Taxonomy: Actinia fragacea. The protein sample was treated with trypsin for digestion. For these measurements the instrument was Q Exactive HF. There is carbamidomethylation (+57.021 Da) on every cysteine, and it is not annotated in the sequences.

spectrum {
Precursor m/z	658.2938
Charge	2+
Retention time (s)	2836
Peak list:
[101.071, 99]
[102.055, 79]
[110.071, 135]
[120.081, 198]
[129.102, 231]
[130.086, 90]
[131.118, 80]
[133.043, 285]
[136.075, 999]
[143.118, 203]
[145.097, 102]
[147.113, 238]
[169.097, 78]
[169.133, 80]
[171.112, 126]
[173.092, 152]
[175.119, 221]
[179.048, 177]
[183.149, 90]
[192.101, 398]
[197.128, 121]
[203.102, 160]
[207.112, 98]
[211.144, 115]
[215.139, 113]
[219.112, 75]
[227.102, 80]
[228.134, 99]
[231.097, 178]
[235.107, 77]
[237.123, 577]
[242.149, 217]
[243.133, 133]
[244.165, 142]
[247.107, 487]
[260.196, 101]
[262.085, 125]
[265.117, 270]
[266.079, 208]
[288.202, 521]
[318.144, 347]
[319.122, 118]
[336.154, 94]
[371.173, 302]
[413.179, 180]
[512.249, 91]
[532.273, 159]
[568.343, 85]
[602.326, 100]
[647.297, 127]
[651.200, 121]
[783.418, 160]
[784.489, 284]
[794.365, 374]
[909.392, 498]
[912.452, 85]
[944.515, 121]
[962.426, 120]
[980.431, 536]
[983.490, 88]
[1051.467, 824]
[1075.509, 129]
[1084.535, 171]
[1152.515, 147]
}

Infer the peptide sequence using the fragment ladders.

Precursor (2+) at m/z 658.2938: neutral mass 1314.573 Da.

y ladder from the C-terminus, baseline water + proton = 19.018:
y1 175.119: +156.101 = R
y2 288.202: +113.083 = L/I
y4 532.273: +244.071 = a mass that would fit D + E, or M(+15.99) + P
y5 647.297: +115.024 = D
y6 794.365: +147.068 = F
y7 909.392: +115.027 = D
y8 980.431: +71.039 = A
y9 1051.467: +71.036 = A
y10 1152.515: +101.048 = T
Mass difference, last y ion to MH+: 163.07 = Y

Here is the b series, read from the N-terminus and starting from a proton (1.007):
b2 265.117: +264.110 = a mass that would fit T + Y
b3 336.154: +71.037 = A

Reading, N- to C-terminus: YTAADFD[244.071]LR (unresolved stretches are given as masses). Mass does not tell L from I, so L stands for either.

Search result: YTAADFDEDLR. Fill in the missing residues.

244.071 = ED (calculated 244.070)
Its calculated mass is 1314.573 Da, and the precursor gives 1314.573.

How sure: 99%
Peaks accounted for: 102.055: E immonium; 120.081: F immonium; 136.075: Y immonium; 145.097: internal TA-28; 173.092: internal TA; 175.119: y1; 237.123: a2; 247.107: b2-18; 265.117: b2; 288.202: y2; 318.144: b3-18; 336.154: b3; 532.273: y4; 647.297: y5; 794.365: y6; 909.392: y7; 962.426: y8-18; 980.431: y8; 1051.467: y9; 1152.515: y10